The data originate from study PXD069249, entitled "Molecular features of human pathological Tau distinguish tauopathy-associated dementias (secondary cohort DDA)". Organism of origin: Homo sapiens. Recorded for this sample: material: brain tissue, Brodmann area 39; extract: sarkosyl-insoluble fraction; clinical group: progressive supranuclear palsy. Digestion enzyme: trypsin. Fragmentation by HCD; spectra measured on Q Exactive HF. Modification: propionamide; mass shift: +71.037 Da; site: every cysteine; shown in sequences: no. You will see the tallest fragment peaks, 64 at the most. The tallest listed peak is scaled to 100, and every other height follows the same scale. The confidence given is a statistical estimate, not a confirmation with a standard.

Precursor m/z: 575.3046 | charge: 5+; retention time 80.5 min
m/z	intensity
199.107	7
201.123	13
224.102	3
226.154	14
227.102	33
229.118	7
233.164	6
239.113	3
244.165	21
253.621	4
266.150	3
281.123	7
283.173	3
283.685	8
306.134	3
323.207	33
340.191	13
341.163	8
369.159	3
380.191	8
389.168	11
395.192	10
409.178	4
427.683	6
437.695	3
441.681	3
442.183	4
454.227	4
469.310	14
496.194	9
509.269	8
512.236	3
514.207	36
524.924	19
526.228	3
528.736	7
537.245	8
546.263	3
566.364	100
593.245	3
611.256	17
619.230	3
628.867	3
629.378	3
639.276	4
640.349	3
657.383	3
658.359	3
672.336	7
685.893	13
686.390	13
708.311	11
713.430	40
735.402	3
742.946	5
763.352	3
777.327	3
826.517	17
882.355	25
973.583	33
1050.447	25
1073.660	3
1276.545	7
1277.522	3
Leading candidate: THTCPPCPAPELLGGPSVFLFPPKPK, 0.99
Formula: C134H206N32O34S2 | Calculated mass: 2871.4816 Da | Precursor mass error: +1.8 ppm | Matched intensity: 73%
Fragment matches: 244.165 = y2 | 469.310 = y4 | 566.364 = y5 | 283.685 = y5++ | 713.430 = y6 | 826.517 = y7 | 973.583 = y8 | 628.867 = y11++ | 657.383 = y12++ | 685.893 = y13++ | 239.113 = b2 | 514.207 = b4 | 611.256 = b5 | 306.134 = b5++ | 708.311 = b6 | 882.355 = b7 | 441.681 = b7++ | 1050.447 = b9 | 1276.545 = b11 | 226.154 = y2-H2O | 496.194 = b4-H2O | 593.245 = b5-H2O | 199.107 = internal-PE-CO | 227.102 = internal-PE | 266.150 = internal-PAP | 323.207 = internal-PPK | 369.159 = internal-CPP | 395.192 = internal-PAPE | 537.245 = internal-PPCPA | 686.390 = y13++ isotope